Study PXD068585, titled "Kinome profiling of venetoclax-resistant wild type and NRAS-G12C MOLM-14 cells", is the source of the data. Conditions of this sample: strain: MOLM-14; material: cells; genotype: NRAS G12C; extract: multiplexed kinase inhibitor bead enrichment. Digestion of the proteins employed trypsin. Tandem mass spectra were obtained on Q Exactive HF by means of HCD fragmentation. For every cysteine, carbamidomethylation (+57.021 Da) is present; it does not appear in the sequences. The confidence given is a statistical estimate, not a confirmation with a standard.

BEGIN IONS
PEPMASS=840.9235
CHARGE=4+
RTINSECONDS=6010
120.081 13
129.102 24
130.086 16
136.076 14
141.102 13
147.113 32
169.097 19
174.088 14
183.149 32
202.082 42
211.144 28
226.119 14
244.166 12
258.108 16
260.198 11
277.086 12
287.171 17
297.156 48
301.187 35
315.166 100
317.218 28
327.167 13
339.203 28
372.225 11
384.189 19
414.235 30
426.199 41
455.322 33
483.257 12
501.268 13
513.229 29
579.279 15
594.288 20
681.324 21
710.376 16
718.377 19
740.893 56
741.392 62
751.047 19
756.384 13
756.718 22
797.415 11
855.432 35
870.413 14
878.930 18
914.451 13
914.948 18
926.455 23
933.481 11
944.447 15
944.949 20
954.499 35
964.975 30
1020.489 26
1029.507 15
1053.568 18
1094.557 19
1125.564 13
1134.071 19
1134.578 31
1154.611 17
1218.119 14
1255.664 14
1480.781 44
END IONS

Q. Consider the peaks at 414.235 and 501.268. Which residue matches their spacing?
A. The distance between the peaks is 87.033, which fits the residue mass of serine (S), 87.032.

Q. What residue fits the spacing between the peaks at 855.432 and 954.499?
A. The gap comes to 99.067. The residue that fits is valine (V), residue mass 99.068.

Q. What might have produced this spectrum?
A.
* NSLVSPAQEPAPLQTAM[Oxidation]EPQTTVVHNATDGIK [high]

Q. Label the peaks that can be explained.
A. y1 at 147.113, y2 at 260.198, y3 at 317.218, y7 at 718.377, y8 at 855.432, y9 at 954.499, y10 at 1053.568, y11 at 1154.611, y12 at 1255.664, y14 at 1480.781, y14++ at 740.893, y16++ at 878.930, y17++ at 914.451, y18++ at 964.975, y21++ at 1134.071, y21+++ at 756.384, y23++ at 1218.119, b2 at 202.082, b3 at 315.166, b4 at 414.235, b5 at 501.268, b8 at 797.415, b9 at 926.455, b11 at 1094.557, y1-H2O at 129.102, y1-NH3 at 130.086, y16-NH3++ at 870.413, y19-NH3++ at 1020.489, y21-NH3++ at 1125.564, b3-H2O at 297.156, b5-H2O at 483.257, a2 at 174.088, a3 at 287.171, int PA-CO at 141.102, int PA at 169.097, int PL-CO at 183.149, int PL at 211.144, int PQ at 226.119, int QE at 258.108, int M[Oxidation]E at 277.086, int PQT at 327.167, int PLQ at 339.203, int SPAQ at 384.189, int PAQE at 426.199, int PAQEPA at 594.288, y14++ M+1 at 741.392, y21+++ M+1 at 756.718, y17++ M+1 at 914.948, y21++ M+1 at 1134.578

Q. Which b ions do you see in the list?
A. b2, b3, b4, b5, b8, b9 and b11.

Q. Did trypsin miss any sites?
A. Zero missed sites.